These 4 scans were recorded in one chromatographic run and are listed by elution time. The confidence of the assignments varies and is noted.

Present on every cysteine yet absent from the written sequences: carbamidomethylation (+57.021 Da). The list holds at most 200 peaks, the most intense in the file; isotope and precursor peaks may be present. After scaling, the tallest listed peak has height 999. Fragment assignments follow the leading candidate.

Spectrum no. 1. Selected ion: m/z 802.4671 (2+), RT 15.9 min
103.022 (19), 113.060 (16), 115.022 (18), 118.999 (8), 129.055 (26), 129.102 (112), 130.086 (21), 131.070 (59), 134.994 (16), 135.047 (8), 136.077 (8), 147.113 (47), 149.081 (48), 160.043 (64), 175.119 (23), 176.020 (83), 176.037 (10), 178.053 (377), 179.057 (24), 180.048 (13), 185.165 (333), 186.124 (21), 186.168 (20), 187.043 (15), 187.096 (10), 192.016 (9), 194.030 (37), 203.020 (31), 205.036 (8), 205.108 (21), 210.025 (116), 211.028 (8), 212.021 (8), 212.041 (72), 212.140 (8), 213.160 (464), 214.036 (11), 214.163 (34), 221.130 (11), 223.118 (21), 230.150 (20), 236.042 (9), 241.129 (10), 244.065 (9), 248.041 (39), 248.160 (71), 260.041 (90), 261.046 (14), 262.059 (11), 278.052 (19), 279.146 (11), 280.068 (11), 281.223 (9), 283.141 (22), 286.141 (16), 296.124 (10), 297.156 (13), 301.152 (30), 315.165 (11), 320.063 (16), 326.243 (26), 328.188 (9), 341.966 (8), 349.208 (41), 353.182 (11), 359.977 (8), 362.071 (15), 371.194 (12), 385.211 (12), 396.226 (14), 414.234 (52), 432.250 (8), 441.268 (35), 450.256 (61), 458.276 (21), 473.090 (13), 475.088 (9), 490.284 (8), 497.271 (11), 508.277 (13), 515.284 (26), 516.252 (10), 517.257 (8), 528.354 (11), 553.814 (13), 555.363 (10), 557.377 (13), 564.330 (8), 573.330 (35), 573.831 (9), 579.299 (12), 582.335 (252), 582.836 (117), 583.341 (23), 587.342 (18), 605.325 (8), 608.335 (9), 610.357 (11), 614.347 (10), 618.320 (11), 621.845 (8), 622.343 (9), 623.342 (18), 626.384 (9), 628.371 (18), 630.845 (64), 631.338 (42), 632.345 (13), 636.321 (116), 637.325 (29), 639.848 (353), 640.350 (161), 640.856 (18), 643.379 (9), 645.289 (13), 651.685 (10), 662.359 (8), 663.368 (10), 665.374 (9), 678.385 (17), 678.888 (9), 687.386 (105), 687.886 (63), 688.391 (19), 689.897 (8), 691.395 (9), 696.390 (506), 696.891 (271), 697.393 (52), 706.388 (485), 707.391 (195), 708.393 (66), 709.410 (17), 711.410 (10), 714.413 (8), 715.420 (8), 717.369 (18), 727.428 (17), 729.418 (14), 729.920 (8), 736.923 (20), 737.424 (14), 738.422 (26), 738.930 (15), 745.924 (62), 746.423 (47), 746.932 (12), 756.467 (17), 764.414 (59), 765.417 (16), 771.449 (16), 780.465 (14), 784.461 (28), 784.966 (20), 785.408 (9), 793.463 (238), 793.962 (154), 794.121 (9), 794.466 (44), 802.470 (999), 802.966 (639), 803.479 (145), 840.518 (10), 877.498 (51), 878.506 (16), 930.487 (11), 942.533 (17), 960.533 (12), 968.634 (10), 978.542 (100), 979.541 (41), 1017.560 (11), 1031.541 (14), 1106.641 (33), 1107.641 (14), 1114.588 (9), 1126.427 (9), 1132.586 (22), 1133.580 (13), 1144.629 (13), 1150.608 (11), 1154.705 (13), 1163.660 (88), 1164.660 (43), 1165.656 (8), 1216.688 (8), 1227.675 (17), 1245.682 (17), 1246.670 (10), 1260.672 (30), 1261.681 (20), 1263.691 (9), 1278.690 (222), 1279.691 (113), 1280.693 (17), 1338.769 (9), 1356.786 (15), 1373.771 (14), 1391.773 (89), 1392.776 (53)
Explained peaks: y1 (175.119) | y4 (614.347) | y6 (840.518) | y9 (1278.690) | y9²⁺ (639.848) | y10 (1391.773) | y10²⁺ (696.390) | b2 (213.160) | b3 (326.243) | b6 (764.414) | b7 (877.498) | y9-H2O (1260.672) | y9-H2O²⁺ (630.845) | y9-NH3²⁺ (631.338) | y10-H2O (1373.771) | y10-H2O²⁺ (687.386) | a2 (185.165) | precursor-H2O²⁺ (793.463) | precursor²⁺ (802.470) | a2 13C (186.168) | b2 13C (214.163) | y9²⁺ 13C (640.350) | y9²⁺ 13C2 (640.856) | y10-H2O²⁺ 13C (687.886) | y10-H2O²⁺ 13C2 (688.391) | y10²⁺ 13C (696.891) | y10²⁺ 13C2 (697.393) | b6 13C (765.417) | precursor-H2O²⁺ 13C (793.962) | precursor-H2O²⁺ 13C2 (794.466) | precursor²⁺ 13C (802.966) | b7 13C (878.506) | y9-H2O 13C (1261.681) | y9 13C (1279.691) | y9 13C2 (1280.693) | y10 13C (1392.776)
Proposed peptide: VLLHWDLLRWPR (prob. 40%); alternatively something else (prob. 60%)

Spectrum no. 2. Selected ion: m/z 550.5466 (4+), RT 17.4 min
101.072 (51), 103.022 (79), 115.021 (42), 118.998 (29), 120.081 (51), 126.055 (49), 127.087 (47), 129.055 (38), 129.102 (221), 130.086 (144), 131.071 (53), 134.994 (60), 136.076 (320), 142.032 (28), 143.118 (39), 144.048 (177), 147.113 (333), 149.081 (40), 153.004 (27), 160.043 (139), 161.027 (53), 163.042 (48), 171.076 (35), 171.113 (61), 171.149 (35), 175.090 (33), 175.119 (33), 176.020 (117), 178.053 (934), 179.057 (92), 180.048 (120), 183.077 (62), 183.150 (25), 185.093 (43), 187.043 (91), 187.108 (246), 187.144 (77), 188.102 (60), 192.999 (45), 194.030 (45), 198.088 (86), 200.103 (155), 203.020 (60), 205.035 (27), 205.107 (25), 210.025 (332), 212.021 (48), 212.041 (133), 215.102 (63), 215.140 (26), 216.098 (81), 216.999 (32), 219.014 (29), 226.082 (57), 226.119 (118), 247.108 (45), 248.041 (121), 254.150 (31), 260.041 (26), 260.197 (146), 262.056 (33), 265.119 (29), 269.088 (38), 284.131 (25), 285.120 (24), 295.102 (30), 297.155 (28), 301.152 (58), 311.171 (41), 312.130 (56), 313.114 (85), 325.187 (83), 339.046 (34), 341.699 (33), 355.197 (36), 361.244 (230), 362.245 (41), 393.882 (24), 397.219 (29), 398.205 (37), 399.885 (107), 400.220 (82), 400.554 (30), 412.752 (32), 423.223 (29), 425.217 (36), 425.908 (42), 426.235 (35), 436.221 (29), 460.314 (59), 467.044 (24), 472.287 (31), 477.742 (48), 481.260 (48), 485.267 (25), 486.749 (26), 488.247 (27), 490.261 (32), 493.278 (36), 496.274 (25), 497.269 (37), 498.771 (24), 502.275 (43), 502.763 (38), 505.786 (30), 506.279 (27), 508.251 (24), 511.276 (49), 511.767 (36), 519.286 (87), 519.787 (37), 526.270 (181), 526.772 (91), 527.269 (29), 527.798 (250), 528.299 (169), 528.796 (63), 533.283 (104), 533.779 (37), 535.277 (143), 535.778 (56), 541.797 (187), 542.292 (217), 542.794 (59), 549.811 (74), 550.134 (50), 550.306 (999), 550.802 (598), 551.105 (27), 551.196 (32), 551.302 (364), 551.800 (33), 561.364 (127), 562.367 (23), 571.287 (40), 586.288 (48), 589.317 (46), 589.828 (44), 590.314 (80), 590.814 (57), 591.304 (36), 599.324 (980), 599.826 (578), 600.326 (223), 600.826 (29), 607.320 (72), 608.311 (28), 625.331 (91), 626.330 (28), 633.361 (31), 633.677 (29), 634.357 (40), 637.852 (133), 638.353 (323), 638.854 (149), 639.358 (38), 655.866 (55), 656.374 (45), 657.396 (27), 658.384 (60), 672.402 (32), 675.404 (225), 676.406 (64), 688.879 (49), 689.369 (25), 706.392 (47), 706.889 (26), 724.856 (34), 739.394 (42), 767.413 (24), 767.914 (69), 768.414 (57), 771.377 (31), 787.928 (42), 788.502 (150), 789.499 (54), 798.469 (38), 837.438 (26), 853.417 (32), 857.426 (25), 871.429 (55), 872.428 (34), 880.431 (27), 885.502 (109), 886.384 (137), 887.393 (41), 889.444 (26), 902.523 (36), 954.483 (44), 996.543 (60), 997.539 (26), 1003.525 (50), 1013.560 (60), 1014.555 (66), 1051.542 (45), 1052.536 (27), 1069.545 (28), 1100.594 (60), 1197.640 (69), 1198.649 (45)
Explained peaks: y1 (147.113) | y4 (493.278) | y5²⁺ (311.171) | y8 (1003.525) | y8²⁺ (502.275) | y9 (1100.594) | y10 (1197.640) | y10²⁺ (599.324) | y10³⁺ (399.885) | y11²⁺ (655.866) | y12²⁺ (706.392) | y13²⁺ (787.928) | y16³⁺ (633.677) | b2 (200.103) | b3 (301.152) | b4 (398.205) | b5 (526.270) | b6 (625.331) | b8 (889.444) | y1-H2O (129.102) | y1-NH3 (130.086) | y9-H2O²⁺ (541.797) | y9-NH3²⁺ (542.292) | y10-H2O²⁺ (590.314) | b2-NH3 (183.077) | b5-H2O (508.251) | b6-H2O (607.320) | b6-NH3 (608.311) | b7-NH3 (771.377) | b8-H2O (871.429) | b17-NH3²⁺ (954.483) | internal PQV (325.187) | internal TPQV (426.235) | internal PQVY (488.247) | imm Q (101.072) | imm Y (136.076) | y10³⁺ 13C (400.220) | y10³⁺ 13C2 (400.554) | b5 13C (527.269) | y9-NH3²⁺ 13C (542.794) | y10-H2O²⁺ 13C (590.814) | y10²⁺ 13C (599.826) | y10²⁺ 13C2 (600.326) | y10²⁺ 13C3 (600.826) | b6 13C (626.330) | y12²⁺ 13C (706.889) | b8-H2O 13C (872.428) | y10 13C (1198.649)
Proposed peptide: AQTPQVYTIPPPREQMSKK (prob. 99%)

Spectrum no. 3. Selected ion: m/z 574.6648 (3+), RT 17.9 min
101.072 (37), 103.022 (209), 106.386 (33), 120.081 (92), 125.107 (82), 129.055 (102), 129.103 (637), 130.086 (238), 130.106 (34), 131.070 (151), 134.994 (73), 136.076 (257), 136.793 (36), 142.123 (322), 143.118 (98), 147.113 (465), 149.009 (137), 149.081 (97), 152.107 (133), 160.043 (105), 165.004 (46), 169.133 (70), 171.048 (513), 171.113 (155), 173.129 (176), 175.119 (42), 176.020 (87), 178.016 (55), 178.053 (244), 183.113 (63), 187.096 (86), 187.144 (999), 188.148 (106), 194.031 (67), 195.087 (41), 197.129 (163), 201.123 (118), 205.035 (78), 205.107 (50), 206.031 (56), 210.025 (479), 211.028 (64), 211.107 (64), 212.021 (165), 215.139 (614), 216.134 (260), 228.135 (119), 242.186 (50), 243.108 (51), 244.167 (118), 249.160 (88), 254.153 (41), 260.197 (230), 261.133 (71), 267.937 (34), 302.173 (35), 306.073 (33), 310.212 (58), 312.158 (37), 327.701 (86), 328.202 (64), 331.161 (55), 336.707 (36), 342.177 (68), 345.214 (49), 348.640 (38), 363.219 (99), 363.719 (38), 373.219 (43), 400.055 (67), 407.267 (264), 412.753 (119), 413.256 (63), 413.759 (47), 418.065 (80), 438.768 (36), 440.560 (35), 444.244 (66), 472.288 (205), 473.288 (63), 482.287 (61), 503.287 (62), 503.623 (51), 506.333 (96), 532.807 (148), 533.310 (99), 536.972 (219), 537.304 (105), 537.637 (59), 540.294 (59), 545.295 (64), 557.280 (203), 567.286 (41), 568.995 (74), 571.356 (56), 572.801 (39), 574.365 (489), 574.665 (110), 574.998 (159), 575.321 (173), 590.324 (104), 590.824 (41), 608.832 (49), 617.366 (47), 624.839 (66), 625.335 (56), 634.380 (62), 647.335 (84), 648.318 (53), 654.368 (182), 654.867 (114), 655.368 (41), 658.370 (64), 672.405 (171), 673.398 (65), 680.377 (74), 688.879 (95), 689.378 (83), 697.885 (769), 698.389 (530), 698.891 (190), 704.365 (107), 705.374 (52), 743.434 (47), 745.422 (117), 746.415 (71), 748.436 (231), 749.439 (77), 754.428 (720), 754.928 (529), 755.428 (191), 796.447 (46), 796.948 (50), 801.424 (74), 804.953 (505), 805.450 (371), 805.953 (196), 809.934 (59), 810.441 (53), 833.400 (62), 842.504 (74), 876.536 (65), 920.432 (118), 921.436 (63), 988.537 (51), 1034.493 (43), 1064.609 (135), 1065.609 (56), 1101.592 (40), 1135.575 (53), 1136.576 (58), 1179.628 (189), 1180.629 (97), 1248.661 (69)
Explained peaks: y1 (147.113) | y2 (260.197) | y3 (407.267) | y4 (506.333) | y12²⁺ (697.885) | y13²⁺ (754.428) | y13³⁺ (503.287) | y14²⁺ (804.953) | y14³⁺ (536.972) | b2 (215.139) | b11²⁺ (608.832) | b12²⁺ (658.370) | y1-H2O (129.103) | y1-NH3 (130.086) | y2-H2O (242.186) | y5-NH3 (617.366) | y12-H2O²⁺ (688.879) | y13-H2O²⁺ (745.422) | b2-H2O (197.129) | b3-H2O (310.212) | a2 (187.144) | precursor-NH3³⁺ (568.995) | precursor³⁺ (574.665) | imm Q (101.072) | imm F (120.081) | y1-H2O 13C (130.106) | a2 13C (188.148) | y13³⁺ 13C (503.623) | y14³⁺ 13C (537.304) | y14³⁺ 13C2 (537.637) | precursor³⁺ 13C (574.998) | y12-H2O²⁺ 13C (689.378) | y12²⁺ 13C (698.389) | y12²⁺ 13C2 (698.891) | y13²⁺ 13C (754.928) | y13²⁺ 13C2 (755.428) | y14²⁺ 13C (805.450) | y14²⁺ 13C2 (805.953)
Proposed peptide: LTITKDNSKSQVFLK (prob. 99%)

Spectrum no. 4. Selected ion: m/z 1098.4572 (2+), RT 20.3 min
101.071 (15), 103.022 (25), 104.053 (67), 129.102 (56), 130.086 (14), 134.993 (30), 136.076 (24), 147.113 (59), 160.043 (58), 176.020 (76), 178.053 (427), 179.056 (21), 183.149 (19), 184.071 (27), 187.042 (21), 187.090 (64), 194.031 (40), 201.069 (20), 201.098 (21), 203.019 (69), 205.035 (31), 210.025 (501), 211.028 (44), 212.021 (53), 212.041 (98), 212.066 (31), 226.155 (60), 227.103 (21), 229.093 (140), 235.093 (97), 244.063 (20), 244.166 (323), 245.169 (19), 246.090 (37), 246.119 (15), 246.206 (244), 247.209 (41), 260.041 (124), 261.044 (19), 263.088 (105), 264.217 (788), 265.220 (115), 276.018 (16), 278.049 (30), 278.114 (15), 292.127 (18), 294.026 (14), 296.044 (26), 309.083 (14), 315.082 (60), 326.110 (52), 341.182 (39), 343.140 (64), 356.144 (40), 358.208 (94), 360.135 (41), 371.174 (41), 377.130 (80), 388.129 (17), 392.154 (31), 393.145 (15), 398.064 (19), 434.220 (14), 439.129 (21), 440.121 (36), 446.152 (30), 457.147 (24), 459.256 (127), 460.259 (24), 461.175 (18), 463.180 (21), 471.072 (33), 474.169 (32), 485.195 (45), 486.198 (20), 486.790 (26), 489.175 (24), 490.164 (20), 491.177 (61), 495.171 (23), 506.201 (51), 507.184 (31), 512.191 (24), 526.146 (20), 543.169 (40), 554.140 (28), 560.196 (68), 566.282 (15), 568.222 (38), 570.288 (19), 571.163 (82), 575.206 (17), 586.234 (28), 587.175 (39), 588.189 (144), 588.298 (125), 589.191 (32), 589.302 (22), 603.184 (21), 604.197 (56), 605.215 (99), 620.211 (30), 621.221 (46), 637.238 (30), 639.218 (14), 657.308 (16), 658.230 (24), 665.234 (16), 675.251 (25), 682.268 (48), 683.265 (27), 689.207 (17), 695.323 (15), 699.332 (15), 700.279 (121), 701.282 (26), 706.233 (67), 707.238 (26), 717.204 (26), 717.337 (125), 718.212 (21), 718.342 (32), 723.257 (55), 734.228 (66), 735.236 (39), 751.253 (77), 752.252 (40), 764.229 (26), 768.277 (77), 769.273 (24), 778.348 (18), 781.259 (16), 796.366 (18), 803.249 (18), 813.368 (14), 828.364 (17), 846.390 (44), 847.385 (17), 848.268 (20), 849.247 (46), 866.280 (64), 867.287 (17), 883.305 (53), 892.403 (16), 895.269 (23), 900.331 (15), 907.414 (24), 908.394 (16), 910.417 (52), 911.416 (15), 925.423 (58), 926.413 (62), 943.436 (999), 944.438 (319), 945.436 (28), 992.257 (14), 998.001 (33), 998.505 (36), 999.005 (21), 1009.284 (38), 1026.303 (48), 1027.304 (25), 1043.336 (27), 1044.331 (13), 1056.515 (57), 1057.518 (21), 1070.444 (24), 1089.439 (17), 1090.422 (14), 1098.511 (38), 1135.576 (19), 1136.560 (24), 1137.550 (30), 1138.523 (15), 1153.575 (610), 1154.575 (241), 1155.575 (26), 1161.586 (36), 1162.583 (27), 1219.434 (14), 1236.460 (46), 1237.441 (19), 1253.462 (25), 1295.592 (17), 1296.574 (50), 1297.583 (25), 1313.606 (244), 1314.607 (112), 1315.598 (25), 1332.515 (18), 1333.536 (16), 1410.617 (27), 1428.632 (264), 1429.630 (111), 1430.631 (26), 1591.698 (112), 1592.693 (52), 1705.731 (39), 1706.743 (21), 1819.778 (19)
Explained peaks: y1 (147.113) | y2 (244.166) | y3 (358.208) | y4 (459.256) | y5 (588.298) | y6 (717.337) | y7 (846.390) | y8 (943.436) | y9 (1056.515) | y10 (1153.575) | y11 (1313.606) | y11²⁺ (657.308) | y12 (1428.632) | y13 (1591.698) | y14 (1705.731) | y15 (1819.778) | b2 (263.088) | b3 (377.130) | b4 (491.177) | b5 (605.215) | b6 (768.277) | b7 (883.305) | b8 (1043.336) | b10 (1253.462) | y1-H2O (129.102) | y1-NH3 (130.086) | y2-H2O (226.155) | y3-NH3 (341.182) | y5-H2O (570.288) | y6-H2O (699.332) | y7-H2O (828.364) | y8-H2O (925.423) | y8-NH3 (926.413) | y10-H2O (1135.576) | y10-NH3 (1136.560) | y11-H2O (1295.592) | y11-NH3 (1296.574) | y12-H2O (1410.617) | b5-NH3 (588.189) | b6-NH3 (751.253) | b7-NH3 (866.280) | b8-NH3 (1026.303) | b10-NH3 (1236.460) | b11-H2O (1332.515) | a2 (235.093) | a4 (463.180) | precursor-H2O²⁺ (1089.439) | internal NN-CO (201.098) | internal PE (227.103) | internal NN (229.093) | internal MN (246.090) | internal NY (278.114) | internal PEE (356.144) | internal MNN (360.135) | internal CPL (371.174) | internal NNY (392.154) | internal YDC (439.129) | internal DCPL (486.198) | internal NNNY (506.201) | internal NNYD (507.184) | internal PLPEE (566.282) | internal PEEET (586.234) | internal PLPEEE (695.323) | internal PEEETN (700.279) | imm M (104.053) | imm Y (136.076) | y2 13C (245.169) | y4 13C (460.259) | b5-NH3 13C (589.191) | y5 13C (589.302) | internal PEEETN 13C (701.282) | y6 13C (718.342) | b6-NH3 13C (752.252) | b7-NH3 13C (867.287) | y8 13C (944.438) | y8 13C2 (945.436) | b8-NH3 13C (1027.304) | b8 13C (1044.331) | y9 13C (1057.518) | y10 13C (1154.575) | y10 13C2 (1155.575) | y11-NH3 13C (1297.583) | y11 13C (1314.607) | y12 13C (1429.630) | y12 13C2 (1430.631) | y13 13C (1592.693) | y14 13C (1706.743)
Proposed peptide: MMNNNYDCPLPEEETNPK (prob. 99%)

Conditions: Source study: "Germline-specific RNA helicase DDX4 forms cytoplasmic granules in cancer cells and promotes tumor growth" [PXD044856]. The biological material was derived from Homo sapiens. The protease used was trypsin. Instrument used: LTQ Orbitrap Elite. Fragmentation used: HCD.